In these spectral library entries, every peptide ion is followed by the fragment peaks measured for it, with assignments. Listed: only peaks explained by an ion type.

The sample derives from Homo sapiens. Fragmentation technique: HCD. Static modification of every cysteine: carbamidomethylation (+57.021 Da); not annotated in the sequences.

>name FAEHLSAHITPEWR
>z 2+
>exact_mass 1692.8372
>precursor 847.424
Ion m/z | INTENSITY | Ion
--- | --- | ---
120.081 | 7 | Imm-F
175.119 | 18 | y1
251.151 | 12 | int HL
267.108 | 9 | int EH
361.197 | 42 | y2
457.220 | 20 | a4
485.215 | 39 | b4
570.304 | 33 | a5
587.294 | 39 | y4
598.298 | 41 | b5
673.846 | 32 | y11²⁺
685.332 | 17 | b6
688.344 | 51 | y5
729.376 | 7 | y12-H2O²⁺
738.368 | 25 | y12²⁺
756.368 | 12 | b7
801.433 | 33 | y6
838.423 | 6 | prec-H2O²⁺
838.919 | 8 | prec-NH3²⁺
893.426 | 22 | b8
938.485 | 53 | y7
978.516 | 6 | a9
1006.505 | 17 | b9
1009.519 | 32 | y8
1096.554 | 100 | y9
1209.643 | 47 | y10
1333.659 | 16 | b12
END
Confidence in the match: firm, 99%